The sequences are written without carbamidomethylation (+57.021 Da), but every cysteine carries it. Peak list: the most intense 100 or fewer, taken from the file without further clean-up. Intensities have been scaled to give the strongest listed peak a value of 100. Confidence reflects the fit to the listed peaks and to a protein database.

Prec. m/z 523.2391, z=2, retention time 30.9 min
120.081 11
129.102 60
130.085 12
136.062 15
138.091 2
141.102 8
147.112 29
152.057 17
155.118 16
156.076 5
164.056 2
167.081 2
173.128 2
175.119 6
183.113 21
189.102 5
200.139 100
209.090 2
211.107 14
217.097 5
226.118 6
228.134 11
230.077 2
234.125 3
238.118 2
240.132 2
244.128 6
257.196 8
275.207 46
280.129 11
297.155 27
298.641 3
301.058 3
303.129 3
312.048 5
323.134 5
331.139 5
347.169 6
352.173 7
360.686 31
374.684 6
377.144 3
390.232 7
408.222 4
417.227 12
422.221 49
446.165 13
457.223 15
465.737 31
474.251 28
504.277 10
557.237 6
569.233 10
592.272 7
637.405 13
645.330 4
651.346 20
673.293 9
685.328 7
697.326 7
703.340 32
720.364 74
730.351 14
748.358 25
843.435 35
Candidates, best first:
#1 NIS[+79.9663]FNDKK: high, 99%
Molecular formula: C42H69N12O17P; Calculated monoisotopic mass: 1044.4641 Da; Mass error: -0.5 ppm; Bond coverage: 6 of 7; Observed mass: 1044.464 Da
Fragment ions: 147.112: y1 +K, 275.207: y2 +K, 390.232: y3 +D, 504.277: y4 +N, 651.346: y5 +F, 228.134: b2 +NI, 129.102: y1-H2O, 130.085: y1-NH3, 257.196: y2-H2O, 244.128: y4-NH3(2+), 720.364: y6-H3PO4, 360.686: y6-H3PO4(2+), 417.227: y7-H3PO4(2+), 211.107: b2-NH3, 297.155: b3-H3PO4, 673.293: b6-H3PO4, 200.139: a2, 474.251: prec-H3PO4(2+), 230.077: int ND, 377.144: int FND, 120.081: imm F

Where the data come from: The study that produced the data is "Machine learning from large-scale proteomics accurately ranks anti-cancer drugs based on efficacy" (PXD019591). The sample material stems from Homo sapiens. Experimental condition: material: cancer cell line. Digestion was done with trypsin. Run on Q Exactive Plus.